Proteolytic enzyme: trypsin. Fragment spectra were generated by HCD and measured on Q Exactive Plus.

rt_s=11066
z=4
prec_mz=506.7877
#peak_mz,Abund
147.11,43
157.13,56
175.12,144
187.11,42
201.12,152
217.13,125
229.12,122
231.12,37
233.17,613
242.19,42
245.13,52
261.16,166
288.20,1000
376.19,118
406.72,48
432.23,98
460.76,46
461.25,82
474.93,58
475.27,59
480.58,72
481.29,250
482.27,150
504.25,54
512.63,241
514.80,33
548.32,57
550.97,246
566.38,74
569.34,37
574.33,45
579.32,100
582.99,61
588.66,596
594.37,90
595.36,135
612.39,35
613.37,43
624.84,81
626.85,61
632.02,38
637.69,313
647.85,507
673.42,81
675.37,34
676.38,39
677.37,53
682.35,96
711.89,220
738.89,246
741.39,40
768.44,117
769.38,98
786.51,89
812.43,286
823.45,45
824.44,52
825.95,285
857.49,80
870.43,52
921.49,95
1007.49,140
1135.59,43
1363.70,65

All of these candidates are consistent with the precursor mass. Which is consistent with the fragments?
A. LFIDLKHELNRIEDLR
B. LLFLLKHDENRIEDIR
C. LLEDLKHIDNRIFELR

(A)
The matched b and y ions number 15 for A, 5 for B and 3 for C.

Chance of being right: 0.99
Interpreted peaks: 288.20 is y2 | 233.17 is a2 | 588.66 is y14(3+) | 647.85 is y10(2+) | 637.69 is y15(3+) | 825.95 is y13(2+) | 550.97 is y13(3+) | 512.63 is y12(3+) | 711.89 is y11(2+) | 261.16 is b2 | 201.12 is internal-ID-CO | 175.12 is y1 | 229.12 is internal-ID | 376.19 is internal-FID | 768.44 is y12(2+) | 579.32 is y9(2+) | 432.23 is y10(3+) | 475.27 is y11(3+) isotope | 474.93 is y11(3+) | 242.19 is internal-LK | 514.80 is y8(2+)